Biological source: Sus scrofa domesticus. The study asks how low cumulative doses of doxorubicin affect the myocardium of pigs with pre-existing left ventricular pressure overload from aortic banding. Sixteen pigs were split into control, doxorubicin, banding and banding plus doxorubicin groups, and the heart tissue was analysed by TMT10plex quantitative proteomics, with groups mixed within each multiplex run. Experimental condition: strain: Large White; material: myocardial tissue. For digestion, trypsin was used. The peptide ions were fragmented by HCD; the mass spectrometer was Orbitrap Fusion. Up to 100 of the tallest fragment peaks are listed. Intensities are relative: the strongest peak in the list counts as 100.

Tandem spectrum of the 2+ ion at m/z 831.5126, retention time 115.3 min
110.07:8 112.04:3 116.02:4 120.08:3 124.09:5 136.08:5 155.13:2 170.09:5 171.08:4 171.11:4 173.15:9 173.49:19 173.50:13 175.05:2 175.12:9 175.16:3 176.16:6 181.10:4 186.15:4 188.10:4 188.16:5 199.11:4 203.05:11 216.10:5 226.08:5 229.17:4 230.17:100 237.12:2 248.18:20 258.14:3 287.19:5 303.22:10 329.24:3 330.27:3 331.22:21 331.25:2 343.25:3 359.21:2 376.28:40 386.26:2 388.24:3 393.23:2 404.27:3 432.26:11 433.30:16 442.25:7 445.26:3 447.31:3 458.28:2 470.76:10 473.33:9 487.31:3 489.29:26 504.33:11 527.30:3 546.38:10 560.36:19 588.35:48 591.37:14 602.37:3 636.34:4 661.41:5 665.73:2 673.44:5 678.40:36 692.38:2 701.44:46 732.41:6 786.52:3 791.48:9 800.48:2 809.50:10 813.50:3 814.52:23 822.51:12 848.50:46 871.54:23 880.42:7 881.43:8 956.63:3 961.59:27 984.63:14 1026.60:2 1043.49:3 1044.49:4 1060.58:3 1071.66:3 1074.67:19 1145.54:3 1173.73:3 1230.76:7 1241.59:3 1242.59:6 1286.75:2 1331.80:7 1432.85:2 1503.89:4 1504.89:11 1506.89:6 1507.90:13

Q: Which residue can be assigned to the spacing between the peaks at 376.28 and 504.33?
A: The distance between the peaks is 128.05, which fits the residue mass of glutamine (Q), 128.06.

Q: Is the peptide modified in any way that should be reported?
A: Yes. Modification(s): a TMT 6/10/11-plex tag on the N-terminus and a TMT 6/10/11-plex tag on K12.

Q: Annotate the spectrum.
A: 376.28 y1 +K[+229.1629], 504.33 y2 +Q, 591.37 y3 +S, 678.40 y4 +S, 791.48 y5 +I, 848.50 y6 +G, 961.59 y7 +L, 1074.67 y8 +L, 1173.73 y9 +V, 1230.76 y10 +G, 1331.80 y11 +T, 331.22 b1 +[+229.1629]-T, 432.26 b2 +T, 489.29 b3 +G, 588.35 b4 +V, 701.44 b5 +L, 814.52 b6 +L, 871.54 b7 +G, 984.63 b8 +I, 1071.66 b9 +S, 1286.75 b11 +SQ, 487.31 y2-NH3, 303.22 a1, 404.27 a2, 560.36 a4, 673.44 a5, 786.52 a6, 956.63 a8, 822.51 precursor-H2O++, 171.11 internal LG, 188.10 internal SQ-CO, 216.10 internal SQ, 258.14 internal TGV, 230.17 tag ion

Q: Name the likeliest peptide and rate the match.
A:
1. [+229.1629]-TTGVLLGISSQK[+229.1629], almost certain, 99%

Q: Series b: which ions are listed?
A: b1, b2, b3, b4, b5, b6, b7, b8, b9 and b11.

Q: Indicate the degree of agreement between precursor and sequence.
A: The calculated m/z comes out at 831.5137, for an error of -1.4 ppm.

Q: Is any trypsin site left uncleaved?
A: There are none.